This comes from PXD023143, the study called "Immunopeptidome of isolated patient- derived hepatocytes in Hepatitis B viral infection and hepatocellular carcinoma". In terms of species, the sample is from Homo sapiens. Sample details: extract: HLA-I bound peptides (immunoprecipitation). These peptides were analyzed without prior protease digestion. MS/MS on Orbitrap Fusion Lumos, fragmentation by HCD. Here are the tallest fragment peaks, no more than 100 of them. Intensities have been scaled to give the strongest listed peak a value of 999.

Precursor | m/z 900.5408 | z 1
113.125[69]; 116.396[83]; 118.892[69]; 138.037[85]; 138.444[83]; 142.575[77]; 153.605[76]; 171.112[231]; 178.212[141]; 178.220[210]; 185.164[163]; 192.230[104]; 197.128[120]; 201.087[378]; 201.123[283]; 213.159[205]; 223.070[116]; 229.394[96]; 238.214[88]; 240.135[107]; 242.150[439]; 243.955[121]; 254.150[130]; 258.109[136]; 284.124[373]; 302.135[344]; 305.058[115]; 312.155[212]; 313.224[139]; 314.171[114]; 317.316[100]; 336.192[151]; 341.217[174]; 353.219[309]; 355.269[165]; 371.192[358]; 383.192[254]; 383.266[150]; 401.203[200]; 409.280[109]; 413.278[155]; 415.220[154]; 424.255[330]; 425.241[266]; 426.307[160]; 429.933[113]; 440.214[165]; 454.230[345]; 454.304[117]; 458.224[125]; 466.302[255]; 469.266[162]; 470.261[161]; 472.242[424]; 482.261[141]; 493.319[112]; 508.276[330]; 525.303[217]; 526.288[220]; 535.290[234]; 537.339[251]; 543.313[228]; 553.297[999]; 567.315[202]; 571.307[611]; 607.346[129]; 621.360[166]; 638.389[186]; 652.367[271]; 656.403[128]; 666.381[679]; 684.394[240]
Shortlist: {"GLAETVLVV": 0.98}
Modified residues: none | Precursor error: +0.8 ppm | Matched intensity: 39% | Backbone bonds with an ion: 6 of 8
Identified fragments:
ion	m/z
b2	171.112
b3	242.150
AET-H2O internal	284.124
AET internal	302.135
LAE internal	314.171
b4	371.192
AETV internal	401.203
TVLV internal	413.278
LAET internal	415.220
b5-H2O	454.230
b5	472.242
a6	543.313
b6-H2O	553.297
b6	571.307
b7-H2O	666.381
b7	684.394